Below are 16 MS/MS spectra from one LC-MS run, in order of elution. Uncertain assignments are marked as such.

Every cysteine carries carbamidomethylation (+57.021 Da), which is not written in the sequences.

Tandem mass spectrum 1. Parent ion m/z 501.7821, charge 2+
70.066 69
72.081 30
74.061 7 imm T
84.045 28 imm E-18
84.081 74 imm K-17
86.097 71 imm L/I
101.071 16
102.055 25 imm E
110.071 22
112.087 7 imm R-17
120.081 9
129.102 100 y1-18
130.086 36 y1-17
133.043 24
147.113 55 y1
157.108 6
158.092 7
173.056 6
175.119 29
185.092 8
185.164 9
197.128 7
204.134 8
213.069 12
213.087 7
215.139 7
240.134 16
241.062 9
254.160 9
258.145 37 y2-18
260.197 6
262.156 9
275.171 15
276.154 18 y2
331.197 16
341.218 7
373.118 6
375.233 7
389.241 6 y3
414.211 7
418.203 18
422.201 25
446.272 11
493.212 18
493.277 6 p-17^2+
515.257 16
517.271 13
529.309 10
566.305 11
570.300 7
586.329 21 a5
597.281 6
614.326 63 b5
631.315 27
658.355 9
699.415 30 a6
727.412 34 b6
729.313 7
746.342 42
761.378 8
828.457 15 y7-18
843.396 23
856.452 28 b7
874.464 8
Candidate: RINTEIEK
Match confidence: about even, 40%
Lower-ranked matches: RQETVIEK, less likely, 15%; none of these, about even, 45%
Measured neutral mass: 1001.550 Da

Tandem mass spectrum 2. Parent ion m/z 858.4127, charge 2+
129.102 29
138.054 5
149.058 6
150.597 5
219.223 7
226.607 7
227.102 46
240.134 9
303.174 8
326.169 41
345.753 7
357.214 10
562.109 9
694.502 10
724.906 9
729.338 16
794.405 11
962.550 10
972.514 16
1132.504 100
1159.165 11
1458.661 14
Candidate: none found
Measured neutral mass: 1714.811 Da

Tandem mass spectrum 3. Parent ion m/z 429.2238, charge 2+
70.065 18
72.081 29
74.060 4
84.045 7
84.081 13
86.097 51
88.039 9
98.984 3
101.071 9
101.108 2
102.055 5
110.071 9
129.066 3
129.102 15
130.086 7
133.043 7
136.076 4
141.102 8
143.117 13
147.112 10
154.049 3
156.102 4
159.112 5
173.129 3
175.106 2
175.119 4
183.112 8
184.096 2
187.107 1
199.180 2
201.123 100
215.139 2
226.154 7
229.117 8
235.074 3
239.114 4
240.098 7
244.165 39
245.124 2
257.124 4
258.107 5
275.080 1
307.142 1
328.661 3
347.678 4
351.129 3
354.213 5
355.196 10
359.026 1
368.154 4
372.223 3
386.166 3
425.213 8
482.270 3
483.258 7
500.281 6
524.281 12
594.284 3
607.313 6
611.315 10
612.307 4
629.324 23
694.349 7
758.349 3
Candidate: unidentified
Measured neutral mass: 856.433 Da

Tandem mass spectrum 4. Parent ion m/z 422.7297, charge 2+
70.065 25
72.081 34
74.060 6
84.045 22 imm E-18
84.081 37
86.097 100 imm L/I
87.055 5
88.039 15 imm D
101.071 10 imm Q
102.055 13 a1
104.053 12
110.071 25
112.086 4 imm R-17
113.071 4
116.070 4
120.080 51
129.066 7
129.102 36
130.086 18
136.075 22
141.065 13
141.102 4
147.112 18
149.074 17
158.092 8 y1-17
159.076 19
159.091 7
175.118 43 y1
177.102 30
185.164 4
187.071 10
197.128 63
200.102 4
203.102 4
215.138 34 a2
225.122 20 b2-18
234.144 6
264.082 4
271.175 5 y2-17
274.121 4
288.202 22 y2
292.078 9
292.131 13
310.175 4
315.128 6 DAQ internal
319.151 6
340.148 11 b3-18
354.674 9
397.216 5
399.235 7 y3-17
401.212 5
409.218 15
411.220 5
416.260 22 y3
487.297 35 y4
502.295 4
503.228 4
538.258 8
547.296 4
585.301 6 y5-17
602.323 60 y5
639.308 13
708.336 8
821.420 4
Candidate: ELDAQIR
Match confidence: highly likely, 95%
Lower-ranked matches: nothing close
Explained intensity: 42% | Source protein: FLOT (MEDL_56872, A0A8S3UFP1) | Measured neutral mass: 843.445 Da

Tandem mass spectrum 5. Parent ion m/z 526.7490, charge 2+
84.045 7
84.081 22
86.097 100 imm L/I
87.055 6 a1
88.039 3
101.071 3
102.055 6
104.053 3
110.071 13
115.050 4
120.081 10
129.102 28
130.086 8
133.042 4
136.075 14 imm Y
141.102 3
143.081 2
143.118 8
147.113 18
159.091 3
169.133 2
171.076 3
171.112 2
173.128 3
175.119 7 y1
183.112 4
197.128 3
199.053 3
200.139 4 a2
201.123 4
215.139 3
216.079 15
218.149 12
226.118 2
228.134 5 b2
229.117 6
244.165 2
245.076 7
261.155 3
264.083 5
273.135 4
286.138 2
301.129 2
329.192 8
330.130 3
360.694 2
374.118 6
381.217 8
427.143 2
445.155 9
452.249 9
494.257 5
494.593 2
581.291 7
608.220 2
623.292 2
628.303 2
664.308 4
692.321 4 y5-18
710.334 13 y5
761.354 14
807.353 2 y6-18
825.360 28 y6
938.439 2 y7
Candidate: NLDDEYKR
Match confidence: less likely, 35%
Lower-ranked matches: none of these, more likely than not, 65%
Measured neutral mass: 1051.483 Da

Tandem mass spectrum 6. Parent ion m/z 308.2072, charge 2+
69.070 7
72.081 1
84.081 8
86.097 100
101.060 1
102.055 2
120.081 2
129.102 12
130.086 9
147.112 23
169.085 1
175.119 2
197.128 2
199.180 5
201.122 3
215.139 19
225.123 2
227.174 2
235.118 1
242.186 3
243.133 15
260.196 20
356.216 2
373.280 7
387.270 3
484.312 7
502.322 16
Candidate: unknown
Measured neutral mass: 614.400 Da

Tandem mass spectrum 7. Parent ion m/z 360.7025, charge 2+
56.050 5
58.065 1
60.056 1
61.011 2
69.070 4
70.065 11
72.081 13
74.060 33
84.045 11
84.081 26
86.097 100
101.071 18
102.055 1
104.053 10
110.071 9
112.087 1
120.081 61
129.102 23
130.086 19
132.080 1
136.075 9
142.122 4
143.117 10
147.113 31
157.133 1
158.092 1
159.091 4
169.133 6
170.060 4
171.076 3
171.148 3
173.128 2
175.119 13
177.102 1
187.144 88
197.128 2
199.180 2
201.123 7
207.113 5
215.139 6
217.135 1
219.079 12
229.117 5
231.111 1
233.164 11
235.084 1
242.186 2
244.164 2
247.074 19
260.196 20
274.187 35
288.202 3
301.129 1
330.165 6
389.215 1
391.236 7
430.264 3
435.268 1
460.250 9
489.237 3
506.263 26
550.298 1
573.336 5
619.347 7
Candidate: no peptide assigned
Measured neutral mass: 719.390 Da

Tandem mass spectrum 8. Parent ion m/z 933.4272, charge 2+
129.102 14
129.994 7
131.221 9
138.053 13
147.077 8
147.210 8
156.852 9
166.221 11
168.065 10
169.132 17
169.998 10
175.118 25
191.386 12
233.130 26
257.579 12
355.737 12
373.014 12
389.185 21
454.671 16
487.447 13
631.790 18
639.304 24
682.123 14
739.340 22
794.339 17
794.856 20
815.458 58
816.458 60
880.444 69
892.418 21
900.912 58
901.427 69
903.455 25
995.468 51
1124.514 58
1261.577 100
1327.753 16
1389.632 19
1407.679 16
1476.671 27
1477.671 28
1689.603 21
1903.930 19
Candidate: no reliable match
Measured neutral mass: 1864.840 Da

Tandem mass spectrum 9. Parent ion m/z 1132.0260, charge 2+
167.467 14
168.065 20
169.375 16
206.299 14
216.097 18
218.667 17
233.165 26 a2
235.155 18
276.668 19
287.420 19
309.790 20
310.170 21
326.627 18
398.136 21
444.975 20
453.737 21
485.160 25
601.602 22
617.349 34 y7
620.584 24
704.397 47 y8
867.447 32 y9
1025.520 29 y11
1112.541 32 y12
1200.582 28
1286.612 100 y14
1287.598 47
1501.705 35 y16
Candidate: LFSQDGNSQSSSGTYSGSGVVAK
Match confidence: highly likely, 90%
Lower-ranked matches: nothing close
Explained intensity: 44% | Measured neutral mass: 2262.037 Da

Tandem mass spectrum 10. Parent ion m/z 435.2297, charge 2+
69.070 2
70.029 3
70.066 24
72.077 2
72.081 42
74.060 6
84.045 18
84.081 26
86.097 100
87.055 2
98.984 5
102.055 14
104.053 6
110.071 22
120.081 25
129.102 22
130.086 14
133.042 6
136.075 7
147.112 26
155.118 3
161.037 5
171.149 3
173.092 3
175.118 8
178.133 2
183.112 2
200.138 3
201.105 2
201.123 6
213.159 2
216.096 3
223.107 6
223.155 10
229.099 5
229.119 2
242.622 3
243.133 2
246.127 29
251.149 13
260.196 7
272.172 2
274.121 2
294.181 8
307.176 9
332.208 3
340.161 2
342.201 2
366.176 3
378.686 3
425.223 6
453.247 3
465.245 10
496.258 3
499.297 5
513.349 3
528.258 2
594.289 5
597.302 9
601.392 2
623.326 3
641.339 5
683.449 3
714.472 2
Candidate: none found
Measured neutral mass: 868.445 Da

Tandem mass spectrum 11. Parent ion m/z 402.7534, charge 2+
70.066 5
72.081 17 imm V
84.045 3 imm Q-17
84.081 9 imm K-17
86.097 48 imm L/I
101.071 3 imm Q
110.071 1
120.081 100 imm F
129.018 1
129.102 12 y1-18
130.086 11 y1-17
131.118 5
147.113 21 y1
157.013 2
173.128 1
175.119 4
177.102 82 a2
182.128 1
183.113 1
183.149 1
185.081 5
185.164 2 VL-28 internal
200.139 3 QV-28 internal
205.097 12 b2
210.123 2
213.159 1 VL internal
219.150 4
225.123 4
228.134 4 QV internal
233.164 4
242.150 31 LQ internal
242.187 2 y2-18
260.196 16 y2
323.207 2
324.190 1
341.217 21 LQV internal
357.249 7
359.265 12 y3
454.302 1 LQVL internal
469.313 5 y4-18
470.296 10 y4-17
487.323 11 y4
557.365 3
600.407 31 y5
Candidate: GFLQVLK
Match confidence: highly likely, 90%
Lower-ranked matches: nothing close
Explained intensity: 90% | Source protein: TRPA1 (MEDL_34026, A0A8S3SII9) | Measured neutral mass: 803.492 Da

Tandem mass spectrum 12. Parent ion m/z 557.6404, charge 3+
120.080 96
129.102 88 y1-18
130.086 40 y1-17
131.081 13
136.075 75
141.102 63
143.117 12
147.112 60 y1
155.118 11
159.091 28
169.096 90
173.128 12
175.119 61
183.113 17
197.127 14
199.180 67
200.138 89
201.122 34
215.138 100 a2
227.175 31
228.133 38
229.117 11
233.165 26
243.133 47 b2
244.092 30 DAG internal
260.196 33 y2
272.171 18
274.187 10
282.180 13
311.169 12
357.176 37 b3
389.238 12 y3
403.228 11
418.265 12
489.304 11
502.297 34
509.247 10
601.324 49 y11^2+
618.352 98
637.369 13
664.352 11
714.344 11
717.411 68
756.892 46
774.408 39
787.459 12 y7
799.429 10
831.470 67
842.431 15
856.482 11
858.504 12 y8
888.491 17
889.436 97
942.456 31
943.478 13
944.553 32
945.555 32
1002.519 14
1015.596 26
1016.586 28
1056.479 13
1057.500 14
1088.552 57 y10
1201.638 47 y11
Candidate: LENILDDAGNKVEIK
Match confidence: highly likely, 90%
Lower-ranked matches: nothing close
Explained intensity: 28% | Source protein: Teneurin-a (MEDL_68533, A0A8S3VRM1) | Measured neutral mass: 1669.899 Da

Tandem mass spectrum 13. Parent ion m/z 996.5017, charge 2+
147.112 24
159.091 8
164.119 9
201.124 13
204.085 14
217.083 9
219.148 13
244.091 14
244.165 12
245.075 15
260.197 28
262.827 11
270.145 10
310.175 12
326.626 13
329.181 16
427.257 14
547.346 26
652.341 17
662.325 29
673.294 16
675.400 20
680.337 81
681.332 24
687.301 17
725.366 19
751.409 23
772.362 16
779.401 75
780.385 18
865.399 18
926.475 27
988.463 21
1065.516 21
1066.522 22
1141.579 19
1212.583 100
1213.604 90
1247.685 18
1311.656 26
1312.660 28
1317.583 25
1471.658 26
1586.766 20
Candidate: unassigned
Measured neutral mass: 1990.989 Da

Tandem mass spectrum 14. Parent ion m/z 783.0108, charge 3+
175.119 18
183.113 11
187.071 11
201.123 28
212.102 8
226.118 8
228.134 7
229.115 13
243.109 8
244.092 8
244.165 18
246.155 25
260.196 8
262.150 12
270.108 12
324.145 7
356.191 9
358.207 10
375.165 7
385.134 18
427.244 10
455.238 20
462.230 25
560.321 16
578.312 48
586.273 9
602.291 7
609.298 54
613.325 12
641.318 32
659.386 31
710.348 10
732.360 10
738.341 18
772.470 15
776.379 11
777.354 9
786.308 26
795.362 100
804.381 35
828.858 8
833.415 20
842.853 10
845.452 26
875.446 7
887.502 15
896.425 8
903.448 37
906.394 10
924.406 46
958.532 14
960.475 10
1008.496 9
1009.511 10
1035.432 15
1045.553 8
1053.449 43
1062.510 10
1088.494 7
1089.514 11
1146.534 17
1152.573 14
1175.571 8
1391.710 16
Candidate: unassigned
Measured neutral mass: 2346.011 Da
Some peaks fit a peptide that may have been co-isolated: AFVHWYVGEGM[Oxidation]EEGEFSEAR (3+, m/z 782.68): y1 175.119, y2 246.155, b4 455.238, y4 462.230, y5 609.298, b5 641.318, y6 738.341, y7 795.362, b6 804.381, b7 903.448, y8 924.406, b8 960.475, y9 1053.449, b9 1089.514, b10 1146.534

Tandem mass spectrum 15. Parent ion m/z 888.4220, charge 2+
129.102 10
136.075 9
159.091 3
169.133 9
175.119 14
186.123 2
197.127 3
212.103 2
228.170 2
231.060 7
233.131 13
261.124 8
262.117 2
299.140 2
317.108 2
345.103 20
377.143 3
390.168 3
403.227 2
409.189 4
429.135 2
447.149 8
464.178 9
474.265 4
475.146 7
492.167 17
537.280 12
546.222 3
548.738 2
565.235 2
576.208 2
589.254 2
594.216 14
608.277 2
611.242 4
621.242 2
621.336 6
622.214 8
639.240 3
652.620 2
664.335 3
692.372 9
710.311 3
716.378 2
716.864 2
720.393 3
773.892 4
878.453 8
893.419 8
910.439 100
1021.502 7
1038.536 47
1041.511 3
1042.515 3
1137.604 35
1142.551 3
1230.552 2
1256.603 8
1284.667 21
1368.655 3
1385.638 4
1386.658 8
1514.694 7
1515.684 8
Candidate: no confident match
Measured neutral mass: 1774.829 Da
Some peaks fit a peptide that may have been co-isolated: M[Oxidation]LEENTYWAFALDR (2+, m/z 887.91): y1 175.119, b2 261.124, b3 390.168, y3 403.227, y4 474.265, y5 621.336, y6 692.372, y7 878.453, y8 1041.511, y10 1256.603, y12 1514.694

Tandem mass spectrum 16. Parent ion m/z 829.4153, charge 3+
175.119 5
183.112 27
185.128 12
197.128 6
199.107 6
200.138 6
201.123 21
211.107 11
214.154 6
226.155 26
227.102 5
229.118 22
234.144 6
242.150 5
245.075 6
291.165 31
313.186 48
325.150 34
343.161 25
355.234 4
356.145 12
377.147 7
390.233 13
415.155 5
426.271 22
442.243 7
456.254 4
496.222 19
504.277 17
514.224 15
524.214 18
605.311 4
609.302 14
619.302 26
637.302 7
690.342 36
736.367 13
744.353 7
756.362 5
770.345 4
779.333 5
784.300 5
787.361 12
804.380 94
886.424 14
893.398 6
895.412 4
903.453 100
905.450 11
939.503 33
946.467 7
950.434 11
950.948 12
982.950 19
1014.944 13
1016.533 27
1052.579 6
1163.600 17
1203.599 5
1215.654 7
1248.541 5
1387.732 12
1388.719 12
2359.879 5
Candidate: unidentified
Measured neutral mass: 2485.224 Da

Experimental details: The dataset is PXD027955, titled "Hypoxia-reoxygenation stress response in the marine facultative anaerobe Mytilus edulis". The sample comes from Mytilus edulis. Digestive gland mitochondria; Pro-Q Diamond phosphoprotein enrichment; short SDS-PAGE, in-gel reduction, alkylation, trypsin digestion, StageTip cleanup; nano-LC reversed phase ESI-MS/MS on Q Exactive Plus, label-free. Sample conditions: material: digestive gland mitochondria; extract: phosphoprotein enrichment; treatment: hypoxia-reoxygenation (10 min anoxia, 15 min reoxygenation). The proteins had been digested by trypsin.